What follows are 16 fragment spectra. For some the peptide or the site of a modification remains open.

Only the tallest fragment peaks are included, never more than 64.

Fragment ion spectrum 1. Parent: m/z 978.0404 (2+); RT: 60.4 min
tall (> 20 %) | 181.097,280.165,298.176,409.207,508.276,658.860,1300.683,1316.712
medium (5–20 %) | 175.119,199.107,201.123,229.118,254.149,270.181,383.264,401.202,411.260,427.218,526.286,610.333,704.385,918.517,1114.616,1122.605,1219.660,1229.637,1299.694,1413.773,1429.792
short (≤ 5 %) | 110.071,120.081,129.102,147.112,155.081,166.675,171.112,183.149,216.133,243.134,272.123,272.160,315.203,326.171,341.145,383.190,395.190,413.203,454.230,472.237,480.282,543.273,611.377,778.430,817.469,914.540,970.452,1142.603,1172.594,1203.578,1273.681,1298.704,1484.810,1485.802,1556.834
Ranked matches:
1. DLPTVLPPGFTIGAIC(cam)KR (99%)
Monoisotopic mass: 1954.0710 Da
Matched intensity: 68%
Source protein: Porphobilinogen deaminase (HMBS, P08397)
Taxon: Homo sapiens
Fragment ions: 120.081 -> imm F; 155.081 -> internal PG; 171.112 -> internal IG; 175.119 -> y1; 181.097 -> internal PT-18; 199.107 -> internal PT; 201.123 -> a2; 229.118 -> b2; 254.149 -> internal TIG-18; 272.160 -> internal TIG; 298.176 -> a3; 326.171 -> b3; 409.207 -> b4-18; 411.260 -> internal LPTV; 427.218 -> b4; 508.276 -> b5-18; 526.286 -> b5; 610.333 -> y11^2+; 658.860 -> y12^2+; 704.385 -> y6; 817.469 -> y7; 918.517 -> y8; 1122.605 -> y10; 1219.660 -> y11; 1298.704 -> y12-18; 1299.694 -> y12-17; 1316.712 -> y12; 1429.792 -> y13

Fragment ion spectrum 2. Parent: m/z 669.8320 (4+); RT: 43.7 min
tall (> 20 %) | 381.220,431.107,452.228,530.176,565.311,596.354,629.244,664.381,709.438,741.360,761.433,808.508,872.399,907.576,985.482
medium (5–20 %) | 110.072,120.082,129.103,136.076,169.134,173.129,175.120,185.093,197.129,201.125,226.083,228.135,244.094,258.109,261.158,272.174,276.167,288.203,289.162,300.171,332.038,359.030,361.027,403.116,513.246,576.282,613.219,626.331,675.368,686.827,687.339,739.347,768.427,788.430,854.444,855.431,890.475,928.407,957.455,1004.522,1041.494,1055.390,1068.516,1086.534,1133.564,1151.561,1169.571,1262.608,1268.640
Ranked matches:
1. IFHDLDMLTTVQEENEPVIYNR (99%)
Monoisotopic mass: 2675.2901 Da
Matched intensity: 54%
Source protein: Serine beta-lactamase-like protein LACTB, mitochondrial (LACTB, P83111)
Taxon: Homo sapiens
Fragment ions: 110.072 -> imm H; 120.082 -> imm F; 136.076 -> imm Y; 169.134 -> internal PV-28; 173.129 -> internal TV-28; 175.120 -> y1; 197.129 -> internal PV; 201.125 -> internal TV; 226.083 -> internal EN-18; 228.135 -> internal VQ; 244.094 -> internal EN; 258.109 -> internal QE; 261.158 -> b2; 289.162 -> y2; 381.220 -> y6^2+; 452.228 -> y3; 513.246 -> b4; 565.311 -> y4; 626.331 -> b5; 664.381 -> y5; 686.827 -> y11-18^2+; 741.360 -> b6; 761.433 -> y6; 872.399 -> b7; 890.475 -> y7; 985.482 -> b8; 1004.522 -> y8; 1068.516 -> b9-18; 1086.534 -> b9; 1133.564 -> y9; 1169.571 -> b10-18; 1262.608 -> y10; 1268.640 -> b11-18

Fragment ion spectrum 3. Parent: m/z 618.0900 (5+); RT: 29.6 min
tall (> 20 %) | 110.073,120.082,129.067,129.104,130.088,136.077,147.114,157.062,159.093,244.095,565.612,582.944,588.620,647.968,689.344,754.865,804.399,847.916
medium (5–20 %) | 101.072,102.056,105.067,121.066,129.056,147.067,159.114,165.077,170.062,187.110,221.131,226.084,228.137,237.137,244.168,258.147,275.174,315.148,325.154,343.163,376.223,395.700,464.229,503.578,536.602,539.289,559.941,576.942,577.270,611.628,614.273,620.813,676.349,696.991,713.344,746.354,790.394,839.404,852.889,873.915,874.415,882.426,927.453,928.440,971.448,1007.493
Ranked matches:
1. (ac)-SRWQQGNVFSC(cam)SVMHEALHNHYTQK (90%)
Monoisotopic mass: 3085.4035 Da
Matched intensity: 61%
Fragment ions: 101.072 -> imm Q; 102.056 -> a1; 110.073 -> imm H; 120.082 -> imm F; 129.104 -> y1-18; 130.088 -> y1-17; 136.077 -> imm Y; 147.114 -> y1; 159.093 -> imm W; 159.114 -> internal SV-28; 187.110 -> internal SV; 258.147 -> y2-17; 275.174 -> y2; 315.148 -> internal WQ; 376.223 -> y3; 395.700 -> y6^2+; 464.229 -> y7^2+; 503.578 -> y12^3+; 536.602 -> y13^3+; 539.289 -> y4; 565.612 -> y14^3+; 620.813 -> y10^2+; 647.968 -> y16^3+; 676.349 -> y5; 689.344 -> y11^2+; 696.991 -> y17^3+; 746.354 -> y12-17^2+; 754.865 -> y12^2+; 790.394 -> y6; 804.399 -> y13^2+; 839.404 -> y14-17^2+; 847.916 -> y14^2+; 927.453 -> y7; 971.448 -> y16^2+

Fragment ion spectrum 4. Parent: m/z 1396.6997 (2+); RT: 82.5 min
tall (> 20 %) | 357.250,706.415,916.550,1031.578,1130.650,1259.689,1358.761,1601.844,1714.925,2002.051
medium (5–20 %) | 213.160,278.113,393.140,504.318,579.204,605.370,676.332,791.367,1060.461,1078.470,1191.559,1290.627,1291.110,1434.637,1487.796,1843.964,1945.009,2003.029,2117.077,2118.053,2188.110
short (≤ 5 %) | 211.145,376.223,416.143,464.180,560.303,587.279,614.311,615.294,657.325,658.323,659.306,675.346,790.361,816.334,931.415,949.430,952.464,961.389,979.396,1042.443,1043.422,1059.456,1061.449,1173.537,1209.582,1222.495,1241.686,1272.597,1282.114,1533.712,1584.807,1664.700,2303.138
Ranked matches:
1. IVYNN(deam)ADGTEINEVEVDPITTFPLK (75%)
2. IVYN(deam)NADGTEINEVEVDPITTFPLK (25%)
Positional isomers that this scan does not fully resolve.
Source protein: Collagen alpha-1(XIV) chain (COL14A1, Q05707)
Taxon: Homo sapiens
Fragment ions under the best match: 211.145 -> internal PI; 213.160 -> b2; 278.113 -> internal YN; 357.250 -> y3; 376.223 -> b3; 393.140 -> internal YNN(deam); 416.143 -> internal NN(deam)AD; 464.180 -> internal YNN(deam)A; 504.318 -> y4; 587.279 -> b5-18; 605.370 -> y5; 658.323 -> b6-18; 659.306 -> b6-17; 676.332 -> b6; 706.415 -> y6; 791.367 -> b7; 916.550 -> y8; 931.415 -> b9-18; 949.430 -> b9; 1031.578 -> y9; 1060.461 -> b10-18; 1061.449 -> b10-17; 1078.470 -> b10; 1130.650 -> y10; 1173.537 -> b11-18; 1191.559 -> b11; 1241.686 -> y11-18; 1259.689 -> y11; 1282.114 -> y23-17^2+; 1290.627 -> y23^2+; 1358.761 -> y12; 1434.637 -> b13; 1487.796 -> y13; 1533.712 -> b14; 1584.807 -> y14-17; 1601.844 -> y14; 1714.925 -> y15; 1843.964 -> y16; 1945.009 -> y17; 2002.051 -> y18; 2117.077 -> y19; 2188.110 -> y20; 2303.138 -> y21

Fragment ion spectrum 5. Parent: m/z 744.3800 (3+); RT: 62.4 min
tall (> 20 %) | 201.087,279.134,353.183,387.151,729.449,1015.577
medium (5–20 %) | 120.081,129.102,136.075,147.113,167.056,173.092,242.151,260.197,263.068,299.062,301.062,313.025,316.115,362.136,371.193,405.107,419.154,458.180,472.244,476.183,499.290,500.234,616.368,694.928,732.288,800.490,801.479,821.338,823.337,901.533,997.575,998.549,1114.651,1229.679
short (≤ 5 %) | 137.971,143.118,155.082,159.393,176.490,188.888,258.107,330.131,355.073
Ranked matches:
1. AEEGIAAGGVM(ox)DVNTALQEVLK (99%)
Monoisotopic mass: 2230.1151 Da
Matched intensity: 58%
Source protein: Small ribosomal subunit protein eS12 (RPS12, P25398)
Taxon: Homo sapiens
Fragment ions: 129.102 -> y1-18; 147.113 -> y1; 173.092 -> a2; 201.087 -> b2; 242.151 -> internal LQ; 258.107 -> internal QE; 260.197 -> y2; 263.068 -> internal M(ox)D; 316.115 -> internal EEG; 330.131 -> b3; 353.183 -> internal LQE-18; 362.136 -> internal VM(ox)D; 371.193 -> internal LQE; 387.151 -> b4; 472.244 -> a5; 476.183 -> internal M(ox)DVN; 499.290 -> y9-18^2+; 500.234 -> b5; 616.368 -> y5; 729.449 -> y6; 800.490 -> y7; 901.533 -> y8; 997.575 -> y9-18; 998.549 -> y9-17; 1015.577 -> y9; 1114.651 -> y10; 1229.679 -> y11

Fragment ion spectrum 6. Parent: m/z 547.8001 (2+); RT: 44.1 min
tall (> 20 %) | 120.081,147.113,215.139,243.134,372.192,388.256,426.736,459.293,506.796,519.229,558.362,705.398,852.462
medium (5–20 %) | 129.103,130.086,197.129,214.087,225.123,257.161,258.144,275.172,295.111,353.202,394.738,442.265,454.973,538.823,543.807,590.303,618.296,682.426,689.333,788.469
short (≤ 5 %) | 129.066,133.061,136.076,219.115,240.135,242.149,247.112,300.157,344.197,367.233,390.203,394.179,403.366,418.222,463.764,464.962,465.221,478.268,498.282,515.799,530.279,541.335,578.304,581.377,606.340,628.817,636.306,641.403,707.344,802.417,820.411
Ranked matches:
1. EIFM(ox)VALQK (99%)
Monoisotopic mass: 1093.5842 Da
Matched intensity: 82%
Source protein: Proteasome activator complex subunit 4 (PSME4, Q14997)
Taxon: Homo sapiens
Fragment ions: 120.081 -> imm F; 129.103 -> y1-18; 130.086 -> y1-17; 147.113 -> y1; 215.139 -> a2; 219.115 -> internal M(ox)V-28; 225.123 -> b2-18; 242.149 -> internal LQ; 243.134 -> b2; 247.112 -> internal M(ox)V; 257.161 -> y2-18; 258.144 -> y2-17; 275.172 -> y2; 295.111 -> internal FM(ox); 353.202 -> y6^2+; 372.192 -> b3-18; 388.256 -> y3; 390.203 -> b3; 394.179 -> internal FM(ox)V; 394.738 -> y7-64^2+; 418.222 -> y7-17^2+; 426.736 -> y7^2+; 442.265 -> y4-17; 459.293 -> y4; 515.799 -> precursor-64^2+; 519.229 -> b4-18; 541.335 -> y5-17; 558.362 -> y5; 618.296 -> b5-18; 636.306 -> b5; 641.403 -> y6-64; 689.333 -> b6-18; 705.398 -> y6; 707.344 -> b6; 788.469 -> y7-64; 802.417 -> b7-18; 852.462 -> y7

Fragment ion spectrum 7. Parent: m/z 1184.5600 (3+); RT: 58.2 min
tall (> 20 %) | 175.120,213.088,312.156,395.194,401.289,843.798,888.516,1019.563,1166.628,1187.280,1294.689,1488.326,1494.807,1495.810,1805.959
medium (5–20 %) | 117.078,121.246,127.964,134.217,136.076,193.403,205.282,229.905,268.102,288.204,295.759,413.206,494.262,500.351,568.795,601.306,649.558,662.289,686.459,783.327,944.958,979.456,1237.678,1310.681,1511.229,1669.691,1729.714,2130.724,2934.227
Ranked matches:
1. M(ox)FGQSISGGIDMDGNGYPDVTVGAFMSDSVVLLR (65%)
2. MFGQSISGGIDM(ox)DGNGYPDVTVGAFMSDSVVLLR (25%)
Positional isomers that this scan does not fully resolve.
Source protein: Integrin alpha-9 (ITGA9, Q13797)
Taxon: Homo sapiens
Fragment ions under the best match: 136.076 -> imm Y; 175.120 -> y1; 213.088 -> internal PD; 288.204 -> y2; 312.156 -> internal PDV; 401.289 -> y3; 413.206 -> internal PDVT; 686.459 -> y6; 888.516 -> y8; 1019.563 -> y9; 1166.628 -> y10; 1237.678 -> y11; 1294.689 -> y12; 1494.807 -> y14; 1495.810 -> y14 iso1; 1805.959 -> y17

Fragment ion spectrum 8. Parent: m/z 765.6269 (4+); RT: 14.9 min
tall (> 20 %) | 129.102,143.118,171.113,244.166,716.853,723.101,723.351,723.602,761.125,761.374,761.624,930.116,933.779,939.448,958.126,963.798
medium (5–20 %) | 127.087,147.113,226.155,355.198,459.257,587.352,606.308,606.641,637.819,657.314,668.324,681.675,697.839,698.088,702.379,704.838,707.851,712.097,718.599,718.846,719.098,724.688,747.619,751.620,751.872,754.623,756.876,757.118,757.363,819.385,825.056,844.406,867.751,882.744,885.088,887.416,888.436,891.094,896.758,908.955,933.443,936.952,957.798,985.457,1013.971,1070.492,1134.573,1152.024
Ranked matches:
1. GITKENEREGEKREEEKEGEDKSQPK (99%)
Monoisotopic mass: 3058.4803 Da
Matched intensity: 74%
Source protein: Protein phosphatase 1 regulatory subunit 12A (PPP1R12A, O14974)
Taxon: Homo sapiens
Fragment ions: 129.102 -> y1-18; 143.118 -> a2; 147.113 -> y1; 171.113 -> b2; 226.155 -> y2-18; 244.166 -> y2; 355.198 -> y3-17; 459.257 -> y4; 587.352 -> y5; 606.308 -> y15^3+; 606.641 -> y15^3+ iso1; 637.819 -> y11^2+; 668.324 -> y17^3+; 681.675 -> b17^3+; 697.839 -> y23^4+; 698.088 -> y23^4+ iso1; 702.379 -> y6; 723.101 -> y24^4+; 723.351 -> y24^4+ iso1; 723.602 -> y24^4+ iso2; 724.688 -> b18^3+; 761.125 -> precursor-18^4+; 761.374 -> precursor-17^4+; 761.624 -> precursor-17^4+ iso1; 825.056 -> b21^3+; 844.406 -> y21^3+; 867.751 -> b22^3+; 887.416 -> y22^3+; 888.436 -> y8; 896.758 -> b23^3+; 908.955 -> y15^2+; 930.116 -> y23^3+; 939.448 -> b24^3+; 963.798 -> y24^3+

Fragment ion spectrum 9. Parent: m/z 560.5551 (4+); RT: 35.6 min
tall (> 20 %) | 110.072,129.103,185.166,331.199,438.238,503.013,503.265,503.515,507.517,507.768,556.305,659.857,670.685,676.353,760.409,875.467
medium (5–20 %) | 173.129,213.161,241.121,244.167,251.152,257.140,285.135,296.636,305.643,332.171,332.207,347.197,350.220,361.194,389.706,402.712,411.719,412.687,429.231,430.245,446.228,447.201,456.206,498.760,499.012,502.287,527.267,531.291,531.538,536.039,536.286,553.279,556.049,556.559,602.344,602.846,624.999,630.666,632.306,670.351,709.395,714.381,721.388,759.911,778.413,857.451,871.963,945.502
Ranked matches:
1. VLHFSHTVDSLKPGFKDSPK (99%)
Monoisotopic mass: 2238.1797 Da
Matched intensity: 69%
Source protein: Serpin B11 (SERPINB11, Q96P15)
Taxon: Homo sapiens
Fragment ions: 110.072 -> imm H; 129.103 -> y1-18; 185.166 -> a2; 213.161 -> b2; 244.167 -> y2; 251.152 -> internal LH; 257.140 -> internal HF-28; 285.135 -> internal HF; 331.199 -> y3; 332.207 -> b3-18; 350.220 -> b3; 361.194 -> b6^2+; 389.706 -> y7^2+; 402.712 -> b7-18^2+; 411.719 -> b7^2+; 429.231 -> y8-18^2+; 430.245 -> internal KPGF; 438.238 -> y8^2+; 446.228 -> y4; 502.287 -> y9^2+; 507.517 -> y18^4+; 507.768 -> y18^4+ iso1; 553.279 -> b10-18^2+; 556.049 -> precursor-18^4+; 602.344 -> y11^2+; 602.846 -> y11^2+ iso1; 630.666 -> y17^3+; 632.306 -> internal PGFKDS; 659.857 -> y12^2+; 676.353 -> y18^3+; 709.395 -> y13^2+; 721.388 -> b6; 759.911 -> b14^2+; 760.409 -> y7-18; 778.413 -> y7; 857.451 -> y8-18; 871.963 -> y16^2+; 875.467 -> y8; 945.502 -> y17^2+

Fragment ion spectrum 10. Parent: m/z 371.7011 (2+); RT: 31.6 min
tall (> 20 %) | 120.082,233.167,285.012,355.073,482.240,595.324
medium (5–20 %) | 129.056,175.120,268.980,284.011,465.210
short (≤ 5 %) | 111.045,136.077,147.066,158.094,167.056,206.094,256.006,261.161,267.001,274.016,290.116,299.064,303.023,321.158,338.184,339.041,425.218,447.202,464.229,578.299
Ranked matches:
1. FLGSYR (99%)
Monoisotopic mass: 741.3810 Da
Matched intensity: 55%
Fragment ions: 120.082 -> imm F; 136.077 -> imm Y; 158.094 -> y1-17; 175.120 -> y1; 233.167 -> a2; 261.161 -> b2; 321.158 -> y2-17; 338.184 -> y2; 425.218 -> y3; 464.229 -> y4-18; 465.210 -> y4-17; 482.240 -> y4; 578.299 -> y5-17; 595.324 -> y5

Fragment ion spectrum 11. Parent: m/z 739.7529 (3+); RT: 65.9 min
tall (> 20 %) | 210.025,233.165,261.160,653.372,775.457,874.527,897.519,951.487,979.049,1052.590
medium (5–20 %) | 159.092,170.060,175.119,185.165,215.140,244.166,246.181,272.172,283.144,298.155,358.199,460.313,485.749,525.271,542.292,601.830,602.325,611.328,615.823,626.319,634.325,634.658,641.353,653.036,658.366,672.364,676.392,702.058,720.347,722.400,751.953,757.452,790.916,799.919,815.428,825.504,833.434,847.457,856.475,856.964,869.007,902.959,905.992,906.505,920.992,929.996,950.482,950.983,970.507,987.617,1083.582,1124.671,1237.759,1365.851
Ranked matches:
1. IFYGSFHKLHIVVSETLVK (99%)
Monoisotopic mass: 2216.2358 Da
Matched intensity: 60%
Source protein: Collagen alpha-1(XIV) chain (COL14A1, Q05707)
Taxon: Homo sapiens
Fragment ions: 215.140 -> internal TL; 233.165 -> a2; 246.181 -> y2; 261.160 -> b2; 460.313 -> y4; 615.823 -> b10^2+; 653.036 -> y17^3+; 653.372 -> y17^3+ iso1; 672.364 -> b11^2+; 676.392 -> y6; 702.058 -> y18^3+; 751.953 -> y13^2+; 757.452 -> y7-18; 775.457 -> y7; 825.504 -> y14^2+; 869.007 -> y15^2+; 874.527 -> y8; 897.519 -> y16^2+; 920.992 -> b16-18^2+; 929.996 -> b16^2+; 979.049 -> y17^2+; 987.617 -> y9; 1052.590 -> y18^2+; 1124.671 -> y10; 1237.759 -> y11; 1365.851 -> y12

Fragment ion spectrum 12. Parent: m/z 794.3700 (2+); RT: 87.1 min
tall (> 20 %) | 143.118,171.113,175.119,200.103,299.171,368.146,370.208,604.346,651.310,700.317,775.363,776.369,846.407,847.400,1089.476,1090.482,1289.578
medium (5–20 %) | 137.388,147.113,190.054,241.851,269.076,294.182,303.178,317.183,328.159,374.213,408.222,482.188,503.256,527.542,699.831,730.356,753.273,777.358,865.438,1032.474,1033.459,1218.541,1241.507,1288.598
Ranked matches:
1. AVQAQ(deam)GGESQQEAQR (45%)
2. AVQAQGGESQQ(deam)EAQR (35%)
3. AVQAQGGESQ(deam)QEAQR (20%)
Positional isomers that this scan does not fully resolve.
Source protein: Nuclear mitotic apparatus protein 1 (NUMA1, Q14980)
Taxon: Homo sapiens
Fragment ions under the best match: 143.118 -> a2; 171.113 -> b2; 175.119 -> y1; 200.103 -> internal QA; 299.171 -> b3; 303.178 -> y2; 370.208 -> b4; 374.213 -> y3; 503.256 -> y4; 700.317 -> y13-18^2+; 846.407 -> y7; 1032.474 -> y9; 1218.541 -> y11; 1289.578 -> y12

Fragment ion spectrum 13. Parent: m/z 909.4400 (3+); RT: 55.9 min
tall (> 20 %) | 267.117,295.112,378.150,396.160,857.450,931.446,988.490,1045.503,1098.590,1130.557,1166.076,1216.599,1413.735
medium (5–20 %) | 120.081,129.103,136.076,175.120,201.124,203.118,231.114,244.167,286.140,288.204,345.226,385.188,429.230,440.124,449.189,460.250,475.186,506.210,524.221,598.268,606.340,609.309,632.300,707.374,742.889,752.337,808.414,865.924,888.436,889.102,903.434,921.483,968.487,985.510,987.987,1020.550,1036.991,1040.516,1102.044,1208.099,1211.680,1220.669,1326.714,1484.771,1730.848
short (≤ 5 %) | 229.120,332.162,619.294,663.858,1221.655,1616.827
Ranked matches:
1. M(ox)FTAGIDLMDMASDILQPKGDDVAR (90%)
Monoisotopic mass: 2725.2761 Da
Matched intensity: 87%
Source protein: Delta(3,5)-Delta(2,4)-dienoyl-CoA isomerase, mitochondrial (ECH1, Q13011)
Taxon: Homo sapiens
Fragment ions: 120.081 -> imm F; 175.120 -> y1; 201.124 -> internal ID-28; 229.120 -> internal ID; 231.114 -> b2-64; 267.117 -> a2; 286.140 -> internal GID; 295.112 -> b2; 332.162 -> b3-64; 345.226 -> y3; 378.150 -> b3-18; 396.160 -> b3; 429.230 -> y8^2+; 449.189 -> b4-18; 460.250 -> y4; 475.186 -> internal DLMD; 506.210 -> b5-18; 524.221 -> b5; 606.340 -> y11^2+; 619.294 -> b6-18; 632.300 -> y6; 663.858 -> y12^2+; 707.374 -> y13^2+; 742.889 -> y14^2+; 752.337 -> b7; 808.414 -> y15^2+; 857.450 -> y8; 865.924 -> y16^2+; 903.434 -> precursor-18^3+; 931.446 -> y17^2+; 968.487 -> y9-17; 985.510 -> y9; 987.987 -> y18^2+; 988.490 -> y18^2+ iso1; 1036.991 -> y19-17^2+; 1045.503 -> y19^2+; 1098.590 -> y10; 1102.044 -> y20^2+; 1130.557 -> y21^2+; 1166.076 -> y22^2+; 1211.680 -> y11; 1216.599 -> y23^2+; 1326.714 -> y12; 1413.735 -> y13; 1484.771 -> y14; 1730.848 -> y16

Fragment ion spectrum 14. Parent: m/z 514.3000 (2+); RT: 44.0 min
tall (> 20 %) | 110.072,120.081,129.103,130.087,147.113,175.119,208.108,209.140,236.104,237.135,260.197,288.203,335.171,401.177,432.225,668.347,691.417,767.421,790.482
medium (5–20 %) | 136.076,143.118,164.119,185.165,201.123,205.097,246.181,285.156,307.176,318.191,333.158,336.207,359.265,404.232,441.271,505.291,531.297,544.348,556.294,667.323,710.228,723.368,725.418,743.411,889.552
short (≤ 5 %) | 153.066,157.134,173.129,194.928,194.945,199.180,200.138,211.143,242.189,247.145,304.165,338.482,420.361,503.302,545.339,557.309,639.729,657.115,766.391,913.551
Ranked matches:
1. HVVFGQVIK selected as M+1 (90%)
Monoisotopic mass: 1025.6022 Da
Matched intensity: 59%
Source protein: Peptidyl-prolyl cis-trans isomerase D (PPID, Q08752)
Taxon: Homo sapiens
Fragment ions: 110.072 -> imm H; 120.081 -> imm F; 129.103 -> y1-18; 130.087 -> y1-17; 147.113 -> y1; 205.097 -> internal FG; 209.140 -> a2; 237.135 -> b2; 247.145 -> internal VF; 260.197 -> y2; 285.156 -> internal GQV; 304.165 -> internal VFG; 318.191 -> b3-18; 333.158 -> internal FGQ; 336.207 -> b3; 359.265 -> y3; 432.225 -> internal VFGQ; 505.291 -> precursor-17^2+; 544.348 -> y5; 668.347 -> b6; 691.417 -> y6; 767.421 -> b7; 790.482 -> y7; 889.552 -> y8

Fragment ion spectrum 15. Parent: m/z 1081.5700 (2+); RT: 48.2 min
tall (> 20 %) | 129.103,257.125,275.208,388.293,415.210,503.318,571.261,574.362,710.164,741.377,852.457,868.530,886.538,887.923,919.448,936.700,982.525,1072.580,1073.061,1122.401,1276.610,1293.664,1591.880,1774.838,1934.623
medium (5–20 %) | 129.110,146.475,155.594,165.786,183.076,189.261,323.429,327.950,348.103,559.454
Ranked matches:
1. AQGWQGLKEYDQALADLKK (99%)
Monoisotopic mass: 2161.1168 Da
Matched intensity: 69%
Source protein: Peptidyl-prolyl cis-trans isomerase D (PPID, Q08752)
Taxon: Homo sapiens
Fragment ions: 129.103 -> y1-18; 183.076 -> b2-17; 257.125 -> b3; 275.208 -> y2; 388.293 -> y3; 503.318 -> y4; 571.261 -> b5; 574.362 -> y5; 741.377 -> b7; 868.530 -> y8-18; 886.538 -> y8; 887.923 -> b16^2+; 1072.580 -> precursor-18^2+; 1073.061 -> precursor-17^2+; 1276.610 -> b11; 1293.664 -> y11; 1591.880 -> y14; 1774.838 -> b16

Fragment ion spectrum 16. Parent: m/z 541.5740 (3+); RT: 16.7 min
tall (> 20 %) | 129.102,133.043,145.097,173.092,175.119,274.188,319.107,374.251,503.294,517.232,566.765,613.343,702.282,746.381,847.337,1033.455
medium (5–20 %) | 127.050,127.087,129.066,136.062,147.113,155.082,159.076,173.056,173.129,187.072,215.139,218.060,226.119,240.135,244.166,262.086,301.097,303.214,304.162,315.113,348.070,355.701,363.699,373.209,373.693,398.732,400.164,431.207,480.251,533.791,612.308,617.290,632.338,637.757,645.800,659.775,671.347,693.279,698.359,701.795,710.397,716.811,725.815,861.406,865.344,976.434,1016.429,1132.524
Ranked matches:
1. ATC(cam)GTVGDDNEEAKR (99%)
Monoisotopic mass: 1621.7002 Da
Matched intensity: 57%
Source protein: Coilin (COIL, P38432)
Taxon: Homo sapiens
Fragment ions: 133.043 -> imm C(cam); 145.097 -> a2; 155.082 -> b2-18; 159.076 -> internal GT; 173.056 -> internal GD; 173.092 -> b2; 175.119 -> y1; 218.060 -> internal C(cam)G; 262.086 -> internal TC(cam); 301.097 -> internal TC(cam)G-18; 303.214 -> y2; 315.113 -> b3-18; 319.107 -> internal TC(cam)G; 373.693 -> y6^2+; 374.251 -> y3; 431.207 -> y7^2+; 503.294 -> y4; 517.232 -> y9^2+; 566.765 -> y10^2+; 617.290 -> y11^2+; 632.338 -> y5; 645.800 -> y12^2+; 716.811 -> y13-18^2+; 725.815 -> y13^2+; 746.381 -> y6; 861.406 -> y7; 976.434 -> y8; 1016.429 -> y9-17; 1033.455 -> y9; 1132.524 -> y10

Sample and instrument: The sample comes from Homo sapiens. Digestion: trypsin. Fragmentation = HCD.